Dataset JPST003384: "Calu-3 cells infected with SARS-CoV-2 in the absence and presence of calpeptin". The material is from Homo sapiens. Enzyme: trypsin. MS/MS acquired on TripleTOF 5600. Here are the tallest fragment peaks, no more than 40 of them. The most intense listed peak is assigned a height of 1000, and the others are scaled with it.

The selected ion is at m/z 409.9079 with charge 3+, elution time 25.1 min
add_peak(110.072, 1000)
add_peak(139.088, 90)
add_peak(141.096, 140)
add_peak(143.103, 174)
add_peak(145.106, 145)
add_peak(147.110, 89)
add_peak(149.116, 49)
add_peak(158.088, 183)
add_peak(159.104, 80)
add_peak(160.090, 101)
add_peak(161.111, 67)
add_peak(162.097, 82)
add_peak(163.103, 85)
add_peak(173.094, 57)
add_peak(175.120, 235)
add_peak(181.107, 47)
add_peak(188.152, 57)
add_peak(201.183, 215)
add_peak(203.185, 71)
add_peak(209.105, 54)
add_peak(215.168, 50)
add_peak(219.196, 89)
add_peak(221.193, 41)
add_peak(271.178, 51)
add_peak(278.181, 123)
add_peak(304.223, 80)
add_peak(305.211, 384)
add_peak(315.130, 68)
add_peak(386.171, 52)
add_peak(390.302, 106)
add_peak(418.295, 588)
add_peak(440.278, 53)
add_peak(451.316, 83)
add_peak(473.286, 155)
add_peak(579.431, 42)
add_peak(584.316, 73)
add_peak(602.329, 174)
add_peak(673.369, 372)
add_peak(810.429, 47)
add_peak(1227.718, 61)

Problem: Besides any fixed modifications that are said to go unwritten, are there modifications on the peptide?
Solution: Yes. Modification(s): an iTRAQ 8-plex tag on the N-terminus.

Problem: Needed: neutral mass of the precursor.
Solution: A neutral mass of 1226.702 Da follows from (m/z − 1.00728) × 3.

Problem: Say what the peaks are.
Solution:
| m/z | ion |
|---|---|
| 175.12 | y1 +R |
| 473.29 | y4 +NAI |
| 602.33 | y5 +E |
| 673.37 | y6 +A |
| 810.43 | y7 +H |
| 418.30 | b1 +(itraq8)-I |
| 278.18 | b2^2 +H |
| 271.18 | y2-17 |
| 584.32 | y5-18 |
| 390.30 | a1 |
| 1227.72 | prec |
| 181.11 | HA-28 internal |
| 209.11 | HA internal |
| 315.13 | AEN internal |
| 386.17 | AENA internal |
| 110.07 | immonium H |

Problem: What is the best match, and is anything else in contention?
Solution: (itraq8)-IHAENAIR (99%)

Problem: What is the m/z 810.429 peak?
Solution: The peak at m/z 810.429 is y7: the last 7 residues (HAENAIR), charge 1+.

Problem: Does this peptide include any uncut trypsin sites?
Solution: No site was missed.